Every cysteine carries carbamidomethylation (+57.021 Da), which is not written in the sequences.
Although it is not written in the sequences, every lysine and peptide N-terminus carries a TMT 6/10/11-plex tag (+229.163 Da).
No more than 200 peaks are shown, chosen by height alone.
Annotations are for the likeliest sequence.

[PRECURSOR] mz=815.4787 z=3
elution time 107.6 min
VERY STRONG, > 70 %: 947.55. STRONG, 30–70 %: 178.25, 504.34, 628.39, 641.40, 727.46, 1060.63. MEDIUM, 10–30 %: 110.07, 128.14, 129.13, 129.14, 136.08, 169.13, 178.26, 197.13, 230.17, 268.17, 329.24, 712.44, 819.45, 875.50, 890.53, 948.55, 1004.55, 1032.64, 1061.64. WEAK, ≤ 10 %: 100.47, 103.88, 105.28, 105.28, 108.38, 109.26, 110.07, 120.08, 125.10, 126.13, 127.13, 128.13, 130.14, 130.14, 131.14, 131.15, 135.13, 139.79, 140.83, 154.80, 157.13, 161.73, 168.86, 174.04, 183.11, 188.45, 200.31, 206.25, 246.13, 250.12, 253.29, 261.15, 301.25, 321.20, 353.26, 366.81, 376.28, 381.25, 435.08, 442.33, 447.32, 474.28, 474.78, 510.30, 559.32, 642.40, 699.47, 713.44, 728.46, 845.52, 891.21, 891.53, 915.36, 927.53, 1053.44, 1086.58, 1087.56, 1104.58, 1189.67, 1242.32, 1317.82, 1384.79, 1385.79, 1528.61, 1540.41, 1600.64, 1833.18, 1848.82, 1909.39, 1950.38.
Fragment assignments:
376.28  y1 +K
447.32  y2 +A
504.34  y3 +G
641.40  y4 +H
321.20  y4²⁺
712.44  y5 +A
875.50  y6 +Y
1004.55  y7 +E
559.32  y8²⁺ +I
1384.79  y11 +PVA
329.24  b1 +V
442.33  b2 +I
628.39  b4 +GE
727.46  b5 +V
890.53  b6 +Y
947.55  b7 +G
1060.63  b8 +I
301.25  a1
699.47  a5
1032.64  a8
169.13  int. PV-CO
197.13  int. PV
268.17  int. GIP
381.25  int. IPVA
510.30  int. PVAIE
110.07  Imm-H
136.08  Imm-Y
230.17  intact tag
126.13  tag reporter
127.13  tag reporter
128.13  tag reporter
128.14  tag reporter
129.13  tag reporter
129.14  tag reporter
130.14  tag reporter
130.14  tag reporter
131.14  tag reporter
131.15  tag reporter
642.40  y4 iso1
713.44  y5 iso1
728.46  b5 iso1
891.53  b6 iso1
948.55  b7 iso1
1061.64  b8 iso1
1385.79  y11 iso1
Suggested sequence: VIGEVYGIPVAIEYAHGAK
Confidence: confident, 99%
PTMs: only the fixed ones; Chemical formula: C109[13C]8H184N24[15N]2O30; Bond coverage: 15 of 18; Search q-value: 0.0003; Taxon: Desulfitobacterium hafniense

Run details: Organism(s): Desulfitobacterium hafniense DCB-2. The sample: strain: DCB-2; material: cells; extract: OFF-Gel peptide fraction; fraction: 05. The proteins were cleaved with trypsin. Instrument: Orbitrap Fusion Lumos, HCD.